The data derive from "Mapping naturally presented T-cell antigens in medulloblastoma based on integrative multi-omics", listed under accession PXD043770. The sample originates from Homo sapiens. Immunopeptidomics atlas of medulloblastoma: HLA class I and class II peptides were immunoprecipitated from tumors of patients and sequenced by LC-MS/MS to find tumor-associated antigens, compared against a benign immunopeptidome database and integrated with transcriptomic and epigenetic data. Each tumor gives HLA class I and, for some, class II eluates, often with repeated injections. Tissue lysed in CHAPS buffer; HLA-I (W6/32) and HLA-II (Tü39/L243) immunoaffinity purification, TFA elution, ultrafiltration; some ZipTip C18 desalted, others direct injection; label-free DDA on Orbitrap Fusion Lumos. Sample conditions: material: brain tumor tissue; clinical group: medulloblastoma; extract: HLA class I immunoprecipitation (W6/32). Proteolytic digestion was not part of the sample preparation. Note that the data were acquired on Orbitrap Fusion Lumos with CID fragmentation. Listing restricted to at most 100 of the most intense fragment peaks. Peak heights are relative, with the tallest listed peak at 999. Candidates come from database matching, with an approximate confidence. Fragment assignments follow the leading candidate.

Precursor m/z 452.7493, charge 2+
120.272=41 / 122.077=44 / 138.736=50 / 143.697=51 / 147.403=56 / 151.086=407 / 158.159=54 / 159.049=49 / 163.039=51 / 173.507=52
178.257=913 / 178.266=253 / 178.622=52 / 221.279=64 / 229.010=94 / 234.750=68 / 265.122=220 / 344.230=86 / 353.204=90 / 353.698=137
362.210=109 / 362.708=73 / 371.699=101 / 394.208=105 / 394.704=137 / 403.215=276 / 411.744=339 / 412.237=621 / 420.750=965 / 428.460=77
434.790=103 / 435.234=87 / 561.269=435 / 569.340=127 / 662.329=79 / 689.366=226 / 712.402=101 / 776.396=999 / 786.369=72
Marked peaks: y2 = 265.12, y6 = 561.27, y7 = 689.37, y8 = 776.40, b3 = 344.23, b6 = 569.34, b8++ = 394.21, y8-CH4SO = 712.40, prec-CH4SO++ = 420.75
Peptide: KSKPGAAM[+15.9949]V, 99%
Monoisotopic mass: 903.4848 Da | Error: -0.8 ppm | Intensity explained: 42% | Residues whose order the peaks leave open: P4-A6